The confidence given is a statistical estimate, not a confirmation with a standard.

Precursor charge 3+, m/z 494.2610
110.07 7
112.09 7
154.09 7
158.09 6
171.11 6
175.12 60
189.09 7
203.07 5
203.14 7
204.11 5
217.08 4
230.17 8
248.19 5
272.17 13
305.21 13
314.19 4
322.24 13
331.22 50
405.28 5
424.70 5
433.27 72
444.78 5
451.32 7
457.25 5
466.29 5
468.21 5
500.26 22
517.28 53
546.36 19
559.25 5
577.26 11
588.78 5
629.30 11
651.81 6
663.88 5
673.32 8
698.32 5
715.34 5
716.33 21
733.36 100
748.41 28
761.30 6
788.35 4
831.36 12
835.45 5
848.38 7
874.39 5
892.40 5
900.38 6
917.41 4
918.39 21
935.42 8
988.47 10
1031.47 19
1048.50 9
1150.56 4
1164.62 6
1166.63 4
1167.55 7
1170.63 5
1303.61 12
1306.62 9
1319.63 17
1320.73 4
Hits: {"(tmtpro)-QLSDSEGERR": 0.99}
PTMs: a TMTpro tag on the N-terminus; Calculated monoisotopic mass: 1479.7602 Da; Mass error: +0.6 ppm; Cleavages seen: 8 of 9; Source protein: Rootletin (Crocc, Q8CJ40); Position in protein: 556-565; Protein's organism: Mus musculus; Residues whose order the peaks leave open: G7-E8
Peak assignments:
110.07 7 ?
112.09 7 imm. R-NH3
154.09 7 ?
158.09 6 y1-NH3
171.11 6 ?
175.12 60 y1
189.09 7 internal SE-CO
203.07 5 internal SD
203.14 7 ?
204.11 5 ?
217.08 4 internal SE
230.17 8 ?
248.19 5 ?
272.17 13 ?
305.21 13 cleaved tag
314.19 4 y2-NH3
322.24 13 ?
331.22 50 y2
405.28 5 a1
424.70 5 y7 2+
433.27 72 b1
444.78 5 ?
451.32 7 ?
457.25 5 ?
466.29 5 ?
468.21 5 y8 2+
500.26 22 y4-NH3
517.28 53 y4
546.36 19 b2
559.25 5 ?
577.26 11 ?
588.78 5 ?
629.30 11 y5-NH3
651.81 6 ?
663.88 5 ?
673.32 8 ?
698.32 5 ?
715.34 5 y6-H2O
716.33 21 y6-NH3
733.36 100 y6
748.41 28 b4
761.30 6 ?
788.35 4 ?
831.36 12 y7-NH3
835.45 5 b5
848.38 7 y7
874.39 5 ?
892.40 5 ?
900.38 6 ?
917.41 4 y8-H2O
918.39 21 y8-NH3
935.42 8 y8
988.47 10 ?
1031.47 19 y9-NH3
1048.50 9 y9
1150.56 4 b8
1164.62 6 ?
1166.63 4 ?
1167.55 7 ?
1170.63 5 ?
1303.61 12 ?
1306.62 9 ?
1319.63 17 ?
1320.73 4 ?

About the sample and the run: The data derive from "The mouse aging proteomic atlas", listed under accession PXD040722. In terms of species, the sample is from Mus musculus. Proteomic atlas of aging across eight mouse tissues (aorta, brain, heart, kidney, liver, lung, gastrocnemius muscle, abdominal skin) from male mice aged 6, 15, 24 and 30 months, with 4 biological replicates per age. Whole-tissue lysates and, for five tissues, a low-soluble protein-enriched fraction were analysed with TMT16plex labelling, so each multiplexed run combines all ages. Conditions of this sample: strain: C57BL/6J; genotype: wild type; mixed in run: ages 6, 15, 24 and 30 months. The proteins had been digested by trypsin. These spectra were measured on Orbitrap Fusion Lumos.